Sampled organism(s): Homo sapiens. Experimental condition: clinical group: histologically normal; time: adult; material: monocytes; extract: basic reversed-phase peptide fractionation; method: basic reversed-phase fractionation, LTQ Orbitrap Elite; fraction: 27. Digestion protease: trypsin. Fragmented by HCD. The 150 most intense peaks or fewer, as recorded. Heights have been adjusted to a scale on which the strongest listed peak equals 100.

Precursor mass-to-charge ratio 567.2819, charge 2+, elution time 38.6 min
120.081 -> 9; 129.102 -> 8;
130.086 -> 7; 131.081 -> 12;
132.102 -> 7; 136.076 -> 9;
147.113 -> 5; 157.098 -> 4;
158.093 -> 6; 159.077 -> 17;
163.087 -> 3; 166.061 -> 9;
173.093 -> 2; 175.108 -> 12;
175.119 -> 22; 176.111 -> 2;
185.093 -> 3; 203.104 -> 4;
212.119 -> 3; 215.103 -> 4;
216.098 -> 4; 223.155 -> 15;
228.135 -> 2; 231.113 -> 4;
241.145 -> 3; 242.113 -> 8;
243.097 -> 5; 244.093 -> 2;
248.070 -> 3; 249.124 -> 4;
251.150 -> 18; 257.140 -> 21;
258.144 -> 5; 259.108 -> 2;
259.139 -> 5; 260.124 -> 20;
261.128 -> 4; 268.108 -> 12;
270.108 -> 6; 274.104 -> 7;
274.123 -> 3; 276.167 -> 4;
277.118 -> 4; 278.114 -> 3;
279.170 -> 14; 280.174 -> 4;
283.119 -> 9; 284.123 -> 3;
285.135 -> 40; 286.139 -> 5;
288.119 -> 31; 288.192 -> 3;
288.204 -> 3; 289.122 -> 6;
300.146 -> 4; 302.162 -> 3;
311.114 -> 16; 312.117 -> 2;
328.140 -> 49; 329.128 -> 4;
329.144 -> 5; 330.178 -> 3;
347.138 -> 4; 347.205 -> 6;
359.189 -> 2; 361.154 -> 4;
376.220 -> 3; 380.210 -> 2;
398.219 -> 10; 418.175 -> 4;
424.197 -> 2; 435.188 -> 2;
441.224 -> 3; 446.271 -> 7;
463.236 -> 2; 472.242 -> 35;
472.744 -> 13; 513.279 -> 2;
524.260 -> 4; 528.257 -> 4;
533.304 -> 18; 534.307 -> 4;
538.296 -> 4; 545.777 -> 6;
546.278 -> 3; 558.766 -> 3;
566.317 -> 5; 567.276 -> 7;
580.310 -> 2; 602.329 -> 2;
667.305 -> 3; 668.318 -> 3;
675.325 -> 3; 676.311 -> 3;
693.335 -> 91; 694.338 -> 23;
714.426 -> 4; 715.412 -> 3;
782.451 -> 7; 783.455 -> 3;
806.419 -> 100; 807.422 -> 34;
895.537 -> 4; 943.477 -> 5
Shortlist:
#1 [+43.0058]-FHLC[+57.0215]SVATR (very strong, 99%)
Modifications: carbamylation on the N-terminus and carbamidomethylation on C4; Precursor mass error: +4.0 ppm; Intensity explained: 55%; Bond coverage: 8 of 8; Protein: AP-2 complex subunit alpha-1 (AP2A1, O95782); Location: 530-538; Species: Homo sapiens; Observed mass: 1132.549 Da; Stretches of unproven order: none
Assigned peaks:
Imm-F	120.081
y1-NH3	158.093
a1	163.087
internal-AT	173.093
y1	175.119
internal-HL-CO	223.155
internal-C[+57.0215]S	248.070
internal-HL	251.150
internal-SVA	258.144
y2-NH3	259.139
internal-LC[+57.0215]	274.123
y2	276.167
a2	300.146
b2	328.140
internal-C[+57.0215]SV-H2O	329.128
b2 isotope	329.144
y3-NH3	330.178
internal-C[+57.0215]SV	347.138
y3	347.205
internal-LC[+57.0215]S	361.154
internal-C[+57.0215]SVA	418.175
b3	441.224
y4	446.271
y8-H2O++	463.236
y8++	472.242
y8++ isotope	472.744
y5	533.304
y5 isotope	534.307
parent-NH3++	558.766
parent++	567.276
y6-H2O	675.325
y6-NH3	676.311
y6	693.335
y6 isotope	694.338
y7	806.419
y7 isotope	807.422
y8	943.477